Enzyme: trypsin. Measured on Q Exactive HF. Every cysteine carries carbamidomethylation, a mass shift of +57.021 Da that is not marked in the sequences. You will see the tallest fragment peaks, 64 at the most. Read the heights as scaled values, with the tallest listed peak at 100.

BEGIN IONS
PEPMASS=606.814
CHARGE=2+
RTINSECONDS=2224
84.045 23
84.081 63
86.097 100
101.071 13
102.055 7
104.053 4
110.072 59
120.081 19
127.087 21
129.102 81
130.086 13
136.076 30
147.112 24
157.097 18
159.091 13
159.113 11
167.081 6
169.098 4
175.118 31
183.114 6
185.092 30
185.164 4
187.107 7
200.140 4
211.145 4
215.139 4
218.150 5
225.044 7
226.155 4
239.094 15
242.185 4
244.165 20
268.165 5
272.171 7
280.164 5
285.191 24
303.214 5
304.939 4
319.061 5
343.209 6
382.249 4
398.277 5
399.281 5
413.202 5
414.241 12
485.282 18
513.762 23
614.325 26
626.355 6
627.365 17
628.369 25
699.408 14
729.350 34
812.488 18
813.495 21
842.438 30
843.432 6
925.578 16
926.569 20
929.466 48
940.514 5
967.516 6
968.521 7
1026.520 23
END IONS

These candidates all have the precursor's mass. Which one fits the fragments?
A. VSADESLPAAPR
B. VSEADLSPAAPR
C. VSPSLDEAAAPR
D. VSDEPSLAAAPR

VSPSLDEAAAPR, candidate C. b and y ions matched to peaks: 7 for A, 7 for B, 12 for C and 8 for D.

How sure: 0.99
Assignments: 86.097 is L/I immonium, 929.466 is y9+, 729.350 is y7+, 175.118 is y1+, 842.438 is y8+, 614.325 is y6+, 84.045 is E-H2O immonium, 1026.520 is y10+, 513.762 is y10++, 485.282 is y5+, 414.241 is y4+, 159.113 is a2+, 187.107 is b2+, 102.055 is E immonium, 272.171 is y2+, 343.209 is y3+, 413.202 is y8-NH3++, 169.098 is b2-H2O+